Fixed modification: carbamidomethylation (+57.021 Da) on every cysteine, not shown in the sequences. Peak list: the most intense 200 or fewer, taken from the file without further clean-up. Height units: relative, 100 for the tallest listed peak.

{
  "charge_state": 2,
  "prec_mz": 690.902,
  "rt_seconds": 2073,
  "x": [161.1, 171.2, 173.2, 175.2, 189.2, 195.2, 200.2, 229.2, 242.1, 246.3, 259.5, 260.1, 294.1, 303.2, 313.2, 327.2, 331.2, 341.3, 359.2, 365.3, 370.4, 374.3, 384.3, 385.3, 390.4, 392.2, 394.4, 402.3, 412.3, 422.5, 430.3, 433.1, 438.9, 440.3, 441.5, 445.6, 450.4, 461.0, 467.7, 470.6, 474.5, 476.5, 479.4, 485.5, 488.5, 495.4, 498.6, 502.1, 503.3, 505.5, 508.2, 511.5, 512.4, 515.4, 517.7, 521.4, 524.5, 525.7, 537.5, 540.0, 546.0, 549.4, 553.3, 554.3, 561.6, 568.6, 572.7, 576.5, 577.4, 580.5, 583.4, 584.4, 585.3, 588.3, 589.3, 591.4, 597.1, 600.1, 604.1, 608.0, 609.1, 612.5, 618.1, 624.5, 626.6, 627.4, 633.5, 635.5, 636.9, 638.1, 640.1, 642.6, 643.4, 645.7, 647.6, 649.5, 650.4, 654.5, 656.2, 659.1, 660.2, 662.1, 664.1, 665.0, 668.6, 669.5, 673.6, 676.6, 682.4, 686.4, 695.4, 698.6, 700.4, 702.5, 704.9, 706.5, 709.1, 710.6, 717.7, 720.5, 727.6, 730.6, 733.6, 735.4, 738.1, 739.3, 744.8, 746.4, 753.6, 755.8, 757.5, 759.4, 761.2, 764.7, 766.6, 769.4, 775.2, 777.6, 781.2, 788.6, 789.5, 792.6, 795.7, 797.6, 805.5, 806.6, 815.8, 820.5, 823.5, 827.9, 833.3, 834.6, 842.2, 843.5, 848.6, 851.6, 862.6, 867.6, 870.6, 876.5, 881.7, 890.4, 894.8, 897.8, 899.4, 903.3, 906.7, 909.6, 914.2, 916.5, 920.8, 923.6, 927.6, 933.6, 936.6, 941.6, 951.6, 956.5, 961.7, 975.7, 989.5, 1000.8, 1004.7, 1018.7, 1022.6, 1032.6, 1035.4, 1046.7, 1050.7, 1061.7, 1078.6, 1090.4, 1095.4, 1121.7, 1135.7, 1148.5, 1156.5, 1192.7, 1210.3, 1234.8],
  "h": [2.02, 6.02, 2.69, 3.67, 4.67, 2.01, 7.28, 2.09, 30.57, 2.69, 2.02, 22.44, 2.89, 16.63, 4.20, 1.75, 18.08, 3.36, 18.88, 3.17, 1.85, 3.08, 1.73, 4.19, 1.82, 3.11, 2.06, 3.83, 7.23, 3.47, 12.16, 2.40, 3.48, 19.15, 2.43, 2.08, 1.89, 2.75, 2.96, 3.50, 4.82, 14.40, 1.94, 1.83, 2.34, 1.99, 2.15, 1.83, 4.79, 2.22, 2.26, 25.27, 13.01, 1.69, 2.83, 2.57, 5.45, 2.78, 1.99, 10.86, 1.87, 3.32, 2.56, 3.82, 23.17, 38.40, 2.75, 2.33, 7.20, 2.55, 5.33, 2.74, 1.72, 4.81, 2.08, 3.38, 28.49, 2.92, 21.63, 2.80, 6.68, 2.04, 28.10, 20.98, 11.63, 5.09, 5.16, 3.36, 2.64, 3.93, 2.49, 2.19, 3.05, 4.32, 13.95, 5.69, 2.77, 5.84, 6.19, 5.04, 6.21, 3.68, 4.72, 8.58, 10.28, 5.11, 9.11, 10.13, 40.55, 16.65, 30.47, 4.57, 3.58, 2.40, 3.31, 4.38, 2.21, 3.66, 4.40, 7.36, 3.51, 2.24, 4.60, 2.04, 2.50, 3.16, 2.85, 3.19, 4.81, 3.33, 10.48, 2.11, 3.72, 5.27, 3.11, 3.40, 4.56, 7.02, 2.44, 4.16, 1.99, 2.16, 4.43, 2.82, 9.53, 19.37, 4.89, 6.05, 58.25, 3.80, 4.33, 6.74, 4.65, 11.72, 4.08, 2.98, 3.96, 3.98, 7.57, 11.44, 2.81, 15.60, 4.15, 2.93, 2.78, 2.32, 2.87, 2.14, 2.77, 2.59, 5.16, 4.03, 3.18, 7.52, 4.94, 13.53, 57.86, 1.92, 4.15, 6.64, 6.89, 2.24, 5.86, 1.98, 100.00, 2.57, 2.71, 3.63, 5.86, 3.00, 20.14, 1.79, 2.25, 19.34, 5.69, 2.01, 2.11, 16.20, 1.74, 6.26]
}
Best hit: STAVAKQALAHGVK
Probability: 99%
Competing matches: none
Monoisotopic mass: 1379.7885 Da
Share of listed intensity explained: 51%
Neutral mass: 1379.789 Da
Identified fragments:
ion	m/z
y10	1022.6
y8	823.5
y9	951.6
b12(2+)	568.6
b3-H2O	242.1
y7	695.4
y12(2+)	597.1
b13(2+)	618.1
y11(2+)	561.6
b3	260.1
y6	624.5
b11	1078.6
y8-NH3	806.6
y11	1121.7
y4	440.3
b4	359.2
a4	331.2
b7	686.4
y3	303.2
y12	1192.7
y9(2+)	476.5
y13(2+)	647.6
b10	941.6
b5	430.3
b11(2+)	540.0
b8	757.5
y8-H2O	805.5
b9	870.6
b13	1234.8
b2-H2O	171.2
b12	1135.7
b2	189.2
b10-H2O	923.6
a5	402.3
b4-H2O	341.3
y2	246.3
y4 iso1	441.5
a2	161.1

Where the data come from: Taxon: Pogona vitticeps. Protein digestion was performed with trypsin. These spectra were measured on Orbitrap Fusion Lumos. Low-resolution MS/MS; allow 0.5 m/z on fragment masses.